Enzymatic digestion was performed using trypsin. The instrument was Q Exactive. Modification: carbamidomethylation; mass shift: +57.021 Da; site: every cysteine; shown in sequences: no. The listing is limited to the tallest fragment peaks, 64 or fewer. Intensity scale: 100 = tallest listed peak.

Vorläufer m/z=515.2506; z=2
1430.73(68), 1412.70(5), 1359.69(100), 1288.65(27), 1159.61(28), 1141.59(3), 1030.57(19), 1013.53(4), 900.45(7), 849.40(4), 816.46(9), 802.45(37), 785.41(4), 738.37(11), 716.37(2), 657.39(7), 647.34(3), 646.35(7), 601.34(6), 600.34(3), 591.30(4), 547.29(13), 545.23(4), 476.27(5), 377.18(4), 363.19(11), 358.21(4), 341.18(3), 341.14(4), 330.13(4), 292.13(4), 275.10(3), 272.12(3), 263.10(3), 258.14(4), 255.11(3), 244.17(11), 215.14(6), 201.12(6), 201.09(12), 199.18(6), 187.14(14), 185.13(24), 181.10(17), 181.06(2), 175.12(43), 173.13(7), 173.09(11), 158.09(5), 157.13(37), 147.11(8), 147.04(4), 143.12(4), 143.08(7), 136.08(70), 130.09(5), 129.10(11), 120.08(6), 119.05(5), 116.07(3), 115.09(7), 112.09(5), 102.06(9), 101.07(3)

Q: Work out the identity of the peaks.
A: 101.07 = imm(Q), 102.06 = imm(E), 120.08 = imm(F), 129.10 = y1-H2O, 130.09 = y1-NH3, 136.08 = imm(Y), 147.11 = y1, 258.14 = y2-H2O, 275.10 = b2-NH3, 292.13 = b2, 363.19 = y3, 476.27 = y4, 591.30 = y5, 738.37 = y6, 849.40 = y7-NH3

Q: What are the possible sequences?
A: YQFDLSEK
Confidence: near certain, 99%
Likely co-fragmented peptide: LAAEELDRVGLSDR, charge 3, m/z 515.28; its peaks: 175.12 = y1, 185.13 = b2, 377.18 = y3, 547.29 = y5, 646.35 = y6, 802.45 = y7, 1030.57 = y9, 1159.61 = y10, 1288.65 = y11, 1359.69 = y12, 1430.73 = y13